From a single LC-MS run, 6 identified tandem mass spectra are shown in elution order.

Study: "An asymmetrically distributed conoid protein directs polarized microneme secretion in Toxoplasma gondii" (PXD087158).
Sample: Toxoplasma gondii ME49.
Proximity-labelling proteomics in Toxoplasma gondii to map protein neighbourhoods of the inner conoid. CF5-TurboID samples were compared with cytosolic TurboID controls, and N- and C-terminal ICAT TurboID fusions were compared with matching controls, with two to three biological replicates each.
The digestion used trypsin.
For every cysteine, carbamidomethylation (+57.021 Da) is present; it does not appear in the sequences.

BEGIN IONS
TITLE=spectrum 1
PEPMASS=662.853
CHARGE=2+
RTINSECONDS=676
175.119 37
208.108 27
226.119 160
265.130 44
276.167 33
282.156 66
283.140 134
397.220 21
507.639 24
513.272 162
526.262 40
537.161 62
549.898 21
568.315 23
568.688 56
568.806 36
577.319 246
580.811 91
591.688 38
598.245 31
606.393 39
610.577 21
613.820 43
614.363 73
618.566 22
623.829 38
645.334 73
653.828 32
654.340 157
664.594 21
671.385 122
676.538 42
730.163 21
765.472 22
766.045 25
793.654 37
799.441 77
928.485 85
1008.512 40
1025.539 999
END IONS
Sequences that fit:
1) GNKPEQGPLQTR	0.99
Chemical formula: C55H93N19O19
Monoisotopic mass: 1323.6895 Da
Cleavages seen: 8 of 11
Protein's organism: Toxoplasma gondii
Peak assignments:
ion	m/z
y1	175.12
y2	276.17
b3-H2O	282.16
b3-NH3	283.14
b4	397.22
y9^2	513.27
b5	526.26
y10-H2O^2	568.32
y10-NH3^2	568.81
y10^2	577.32
y5	614.36
parent-NH3^2	654.34
y6	671.39
y7	799.44
y8	928.49
y9-NH3	1008.51
y9	1025.54

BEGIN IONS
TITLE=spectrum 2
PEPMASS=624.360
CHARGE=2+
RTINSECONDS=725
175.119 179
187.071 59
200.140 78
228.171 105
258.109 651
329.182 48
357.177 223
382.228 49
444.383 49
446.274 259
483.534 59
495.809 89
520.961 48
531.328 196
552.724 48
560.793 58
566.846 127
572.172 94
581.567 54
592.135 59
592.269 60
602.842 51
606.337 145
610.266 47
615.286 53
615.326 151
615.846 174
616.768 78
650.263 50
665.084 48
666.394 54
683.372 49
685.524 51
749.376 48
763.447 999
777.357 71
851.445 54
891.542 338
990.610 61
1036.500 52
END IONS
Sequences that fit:
1) DAAVKPTVYKR	0.99
Chemical formula: C56H94N16O16
Monoisotopic mass: 1246.7034 Da
Cleavages seen: 8 of 10
Protein's organism: Toxoplasma gondii
Peak assignments:
ion	m/z
y1	175.12
b2	187.07
VK internal	228.17
b3	258.11
a4	329.18
b4	357.18
y6^2	382.23
y7^2	446.27
y8^2	495.81
y9^2	531.33
y10^2	566.85
parent-NH3^2	615.85
y5	666.39
b7	683.37
y6	763.45
y7	891.54
y8	990.61

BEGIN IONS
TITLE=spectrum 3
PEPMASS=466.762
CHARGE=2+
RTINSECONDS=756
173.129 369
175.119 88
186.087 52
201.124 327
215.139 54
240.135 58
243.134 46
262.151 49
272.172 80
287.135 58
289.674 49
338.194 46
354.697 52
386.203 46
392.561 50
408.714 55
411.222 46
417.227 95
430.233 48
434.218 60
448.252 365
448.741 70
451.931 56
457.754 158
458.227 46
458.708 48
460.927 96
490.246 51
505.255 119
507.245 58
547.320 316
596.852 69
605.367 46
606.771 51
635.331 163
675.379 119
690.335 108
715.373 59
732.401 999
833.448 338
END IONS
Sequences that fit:
1) VTGQVSVSR	0.99
Chemical formula: C38H69N13O14
Monoisotopic mass: 931.5087 Da
Cleavages seen: 7 of 8
Protein's organism: Toxoplasma gondii
Peak assignments:
ion	m/z
a2	173.13
y1	175.12
GQ internal	186.09
b2	201.12
b3-H2O	240.14
y2	262.15
TGQ internal	287.14
y6^2	338.19
b4	386.20
y8-NH3^2	408.71
y8^2	417.23
y4	448.25
parent-H2O^2	457.75
y5	547.32
y6	675.38
y7-NH3	715.37
y7	732.40
y8	833.45

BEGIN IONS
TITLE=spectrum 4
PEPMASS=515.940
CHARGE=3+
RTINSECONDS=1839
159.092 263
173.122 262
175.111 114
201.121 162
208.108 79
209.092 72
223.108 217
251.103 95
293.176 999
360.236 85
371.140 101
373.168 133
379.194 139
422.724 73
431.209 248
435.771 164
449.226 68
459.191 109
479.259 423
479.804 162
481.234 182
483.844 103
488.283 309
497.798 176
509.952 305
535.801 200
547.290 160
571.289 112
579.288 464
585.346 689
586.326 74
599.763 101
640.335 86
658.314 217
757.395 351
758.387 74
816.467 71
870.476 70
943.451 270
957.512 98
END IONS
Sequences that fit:
1) QPSYISIGDPGAGKR	0.90
Chemical formula: C67H108N20O22
Monoisotopic mass: 1544.7947 Da
Cleavages seen: 6 of 14
Protein's organism: Toxoplasma gondii
Peak assignments:
ion	m/z
b2-H2O	208.11
b2-NH3	209.09
SY-CO internal	223.11
SY internal	251.10
y6^2	293.18
y3	360.24
SIGD internal	373.17
b4-NH3	459.19
y10^2	479.26
y11^2	535.80
b5-H2O	571.29
y6	585.35
b6-H2O	658.31
y8	757.40
y9	870.48
b9-H2O	943.45
y10	957.51

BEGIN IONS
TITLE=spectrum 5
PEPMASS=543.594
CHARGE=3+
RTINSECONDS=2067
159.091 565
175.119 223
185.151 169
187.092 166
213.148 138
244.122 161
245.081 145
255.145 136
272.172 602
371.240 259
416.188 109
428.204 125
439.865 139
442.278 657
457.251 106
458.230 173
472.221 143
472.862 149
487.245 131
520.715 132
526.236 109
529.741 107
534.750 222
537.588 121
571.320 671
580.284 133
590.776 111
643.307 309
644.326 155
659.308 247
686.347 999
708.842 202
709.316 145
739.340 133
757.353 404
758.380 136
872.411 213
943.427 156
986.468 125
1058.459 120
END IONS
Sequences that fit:
1) GEKDGGVGGWDEAVPR	0.99
Chemical formula: C69H105N21O25
Monoisotopic mass: 1627.7590 Da
Cleavages seen: 8 of 15
Protein's organism: Toxoplasma gondii
Peak assignments:
ion	m/z
immonium W	159.09
y1	175.12
y2-NH3	255.15
y2	272.17
y3	371.24
y7-NH3^2	428.20
y4	442.28
b10^2	472.22
parent-H2O^3	537.59
y5	571.32
b7	643.31
y6	686.35
b9-H2O	739.34
b9	757.35
b10	943.43
y9	986.47
b11	1058.46

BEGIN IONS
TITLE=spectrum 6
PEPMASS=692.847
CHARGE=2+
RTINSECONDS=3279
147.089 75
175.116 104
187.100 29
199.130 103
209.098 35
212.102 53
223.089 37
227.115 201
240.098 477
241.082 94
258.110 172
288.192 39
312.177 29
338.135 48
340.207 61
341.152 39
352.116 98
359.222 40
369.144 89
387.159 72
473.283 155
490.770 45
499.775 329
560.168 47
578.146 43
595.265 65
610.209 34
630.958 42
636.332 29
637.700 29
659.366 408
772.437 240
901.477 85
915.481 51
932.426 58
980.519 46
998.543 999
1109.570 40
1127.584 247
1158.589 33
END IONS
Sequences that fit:
1) EQEPEIWNAIR	0.99
Chemical formula: C61H93N17O20
Monoisotopic mass: 1383.6783 Da
Cleavages seen: 7 of 10
Protein's organism: Toxoplasma gondii
Peak assignments:
ion	m/z
y1	175.12
b2-H2O	240.10
b2-NH3	241.08
b2	258.11
b3-H2O	369.14
b3	387.16
y4	473.28
y8-H2O^2	490.77
y8^2	499.78
y5	659.37
y6	772.44
y7	901.48
y8-H2O	980.52
y8	998.54
y9-H2O	1109.57
y9	1127.58